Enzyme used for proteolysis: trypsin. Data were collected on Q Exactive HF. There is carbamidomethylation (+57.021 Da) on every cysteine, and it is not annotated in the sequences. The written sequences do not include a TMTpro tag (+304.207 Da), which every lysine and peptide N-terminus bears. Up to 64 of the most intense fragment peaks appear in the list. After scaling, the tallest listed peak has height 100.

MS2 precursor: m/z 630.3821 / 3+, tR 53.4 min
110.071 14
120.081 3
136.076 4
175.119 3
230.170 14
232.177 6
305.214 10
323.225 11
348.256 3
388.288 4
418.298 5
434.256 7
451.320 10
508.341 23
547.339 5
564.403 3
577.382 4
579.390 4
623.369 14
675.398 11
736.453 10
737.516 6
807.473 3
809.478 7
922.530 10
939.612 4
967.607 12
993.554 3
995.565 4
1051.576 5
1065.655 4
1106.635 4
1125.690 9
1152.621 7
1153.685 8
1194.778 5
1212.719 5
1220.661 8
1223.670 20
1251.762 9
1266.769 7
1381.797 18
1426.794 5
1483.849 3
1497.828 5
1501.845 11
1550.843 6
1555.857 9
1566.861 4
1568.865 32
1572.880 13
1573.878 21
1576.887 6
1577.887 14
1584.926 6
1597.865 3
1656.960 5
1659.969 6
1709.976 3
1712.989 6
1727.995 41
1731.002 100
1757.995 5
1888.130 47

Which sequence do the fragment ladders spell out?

Since the precursor at m/z 630.3821 has charge 3+, its neutral mass is 1888.124 Da.

Start at 19.018 (water plus a proton) and follow the y series from the C-terminus:
y1 451.320: +432.302 = K(+304.21)
y2 508.341: +57.021 = G
y3 623.369: +115.028 = D
y4 736.453: +113.084 = L/I
y5 922.530: +186.077 = W
y6 1051.576: +129.046 = E
y7 1152.621: +101.045 = T
Remaining mass between the last y ion and MH+: 736.51 = K(+304.21) with the terminal +304.21

b series, N-terminal residue first, counted from a proton (1.007):
b1 737.516: +736.509 = K(+304.21) with the terminal +304.21
b3 967.607: +230.091 = a gap that may be E + T, or M + V (this step gives no order)
b4 1153.685: +186.078 = W
b5 1266.769: +113.084 = L/I
b6 1381.797: +115.028 = D
Going from the last b ion to the whole peptide (MH+ minus water): 489.32 = a gap that may be G + K(+304.21) (this step gives no order)

The match is KTEWLDGK (calculated mass 1888.124 Da). These steps cannot tell L from I.

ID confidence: 99%
Fragment ions:
mz,ion
305.214,intact tag
451.320,y1
508.341,y2
623.369,y3
736.453,y4
737.516,b1
922.530,y5
939.612,a3
967.607,b3
1051.576,y6
1125.690,a4
1152.621,y7
1153.685,b4
1266.769,b5
1381.797,b6